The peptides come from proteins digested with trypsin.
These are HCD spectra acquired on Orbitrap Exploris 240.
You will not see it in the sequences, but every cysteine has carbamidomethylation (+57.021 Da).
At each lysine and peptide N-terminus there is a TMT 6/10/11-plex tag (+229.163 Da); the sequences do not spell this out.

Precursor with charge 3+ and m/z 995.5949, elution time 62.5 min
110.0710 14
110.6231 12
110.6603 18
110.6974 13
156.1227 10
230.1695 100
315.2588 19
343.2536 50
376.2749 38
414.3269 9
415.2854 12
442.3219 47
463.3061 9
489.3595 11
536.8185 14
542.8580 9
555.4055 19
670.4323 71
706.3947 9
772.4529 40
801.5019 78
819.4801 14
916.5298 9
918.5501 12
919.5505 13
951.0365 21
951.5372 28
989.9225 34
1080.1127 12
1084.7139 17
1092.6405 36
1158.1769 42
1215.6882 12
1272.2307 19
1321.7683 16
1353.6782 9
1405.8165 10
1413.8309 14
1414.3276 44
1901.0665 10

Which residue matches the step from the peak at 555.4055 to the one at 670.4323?
A gap of 115.0268 fits asparagine (N) with deamidation, residue mass 115.0269.

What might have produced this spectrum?
LVIN[Deamidated]GKPITIFQERDPTNIK
ID confidence: secure

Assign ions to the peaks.
intact tag 230.1695
a1 315.2588
b1 343.2536
y1 376.2749
a2 414.3269
int GK 415.2854
b2 442.3219
y2 489.3595
y7 2+ 536.8185
b6 2+ 542.8580
b3 555.4055
b4 670.4323
y5 801.5019
y6 916.5298
y14 2+ 951.0365
y14 2+ isotope 951.5372
precursor-NH3 3+ 989.9225
b6 1084.7139
b15 2+ 1092.6405
y16 2+ 1158.1769
y17 2+ 1215.6882
y18 2+ 1272.2307
y19 2+ 1321.7683
y14 1901.0665

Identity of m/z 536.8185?
At m/z 536.8185 the ion is y7 2+, which denotes the last 7 residues (RDPTNIK), charge 2+.

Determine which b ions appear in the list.
b1, b2, b3, b4, b6 and b15.

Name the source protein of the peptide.
Glyceraldehyde-3-phosphate dehydrogenase (Gapdh, P16858), residues 65 to 84 (shared; other genes: 2).

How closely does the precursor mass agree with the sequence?
The m/z calculates to 995.5966, so the error is -1.7 ppm.